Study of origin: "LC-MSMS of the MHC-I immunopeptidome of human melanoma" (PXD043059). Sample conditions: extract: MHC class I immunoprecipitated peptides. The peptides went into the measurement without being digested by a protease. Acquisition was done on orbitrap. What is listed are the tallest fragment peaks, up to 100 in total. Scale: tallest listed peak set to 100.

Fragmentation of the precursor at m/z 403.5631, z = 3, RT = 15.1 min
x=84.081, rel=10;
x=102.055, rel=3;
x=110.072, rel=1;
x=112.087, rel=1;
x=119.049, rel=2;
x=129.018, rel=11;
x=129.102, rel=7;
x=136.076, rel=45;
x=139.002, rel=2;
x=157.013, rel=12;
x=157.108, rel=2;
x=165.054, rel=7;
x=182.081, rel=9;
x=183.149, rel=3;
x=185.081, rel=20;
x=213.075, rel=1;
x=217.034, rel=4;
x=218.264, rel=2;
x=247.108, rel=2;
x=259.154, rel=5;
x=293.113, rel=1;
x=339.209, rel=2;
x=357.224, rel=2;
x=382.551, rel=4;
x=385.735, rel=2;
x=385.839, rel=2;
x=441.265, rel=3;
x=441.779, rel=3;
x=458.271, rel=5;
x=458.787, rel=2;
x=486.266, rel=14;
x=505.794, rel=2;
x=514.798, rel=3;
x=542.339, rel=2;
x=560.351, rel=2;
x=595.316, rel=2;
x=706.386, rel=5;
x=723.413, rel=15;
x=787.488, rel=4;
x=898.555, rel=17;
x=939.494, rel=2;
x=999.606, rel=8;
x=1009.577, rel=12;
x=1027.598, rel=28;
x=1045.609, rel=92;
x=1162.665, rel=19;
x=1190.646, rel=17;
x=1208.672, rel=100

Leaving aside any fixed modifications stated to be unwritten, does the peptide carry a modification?
The answer is no.

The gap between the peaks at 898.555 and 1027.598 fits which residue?
Here the gap is 129.043, a match for glutamate (E) with its residue mass of 129.043.

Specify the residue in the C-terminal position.
Y (tyrosine).

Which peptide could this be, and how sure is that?
RISEKRKEY 0.99

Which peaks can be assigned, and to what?
84.08 imm. K-NH3 | 102.06 imm. E | 112.09 imm. R-NH3 | 136.08 imm. Y | 182.08 y1 | 293.11 y2-H2O | 339.21 b3-H2O | 357.22 b3 | 385.74 b6++ | 441.27 b7-NH3++ | 458.27 a4 | 486.27 b4 | 505.79 b8-NH3++ | 542.34 int(EKRK) | 595.32 y4 | 706.39 y5-NH3 | 723.41 y5 | 898.56 b7 | 939.49 y7 | 999.61 a8 | 1027.60 b8 | 1208.67 precursor

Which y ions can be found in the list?
y1, y4, y5 and y7.

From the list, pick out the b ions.
b3, b4, b6, b7 and b8.

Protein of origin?
Zinc finger CCHC domain-containing protein 8 (ZCCHC8, Q6NZY4), residues 250 to 258.